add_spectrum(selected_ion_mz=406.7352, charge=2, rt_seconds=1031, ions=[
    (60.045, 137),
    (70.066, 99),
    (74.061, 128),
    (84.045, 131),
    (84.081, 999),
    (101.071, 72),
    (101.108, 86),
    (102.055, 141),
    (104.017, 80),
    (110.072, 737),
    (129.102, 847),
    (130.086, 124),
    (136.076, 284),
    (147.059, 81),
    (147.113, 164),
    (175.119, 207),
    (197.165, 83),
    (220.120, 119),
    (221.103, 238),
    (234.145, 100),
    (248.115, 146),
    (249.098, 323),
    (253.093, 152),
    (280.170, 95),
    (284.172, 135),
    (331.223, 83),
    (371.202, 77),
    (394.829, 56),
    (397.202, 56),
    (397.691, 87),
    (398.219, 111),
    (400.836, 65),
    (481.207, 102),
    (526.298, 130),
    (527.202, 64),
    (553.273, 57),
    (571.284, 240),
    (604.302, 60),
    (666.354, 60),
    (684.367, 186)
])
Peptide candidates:
1. KLSAEHK [0.98]
Modifications: none
Calculated monoisotopic mass: 811.4552 Da
Bond coverage: 4 of 6
From protein: RRP12-like protein (RRP12, Q5JTH9)
Taxon: Homo sapiens
Measured neutral mass: 811.456 Da
Order not shown by the fragments: S3-E5
What each peak is: 147.113 = y1 | 284.172 = y2 | 571.284 = y5 | 684.367 = y6 | 666.354 = b6 | 129.102 = y1-H2O | 130.086 = y1-NH3 | 553.273 = y5-H2O | 101.108 = a1 | 398.219 = p-NH3^2 | 60.045 = immonium S | 84.045 = immonium E-H2O | 84.081 = immonium K-NH3 | 102.055 = immonium E | 110.072 = immonium H

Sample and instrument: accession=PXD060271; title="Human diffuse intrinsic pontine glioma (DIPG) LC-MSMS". The sample comes from Homo sapiens. Digestion enzyme: trypsin. Which instrument and fragmentation? Q Exactive HF and HCD.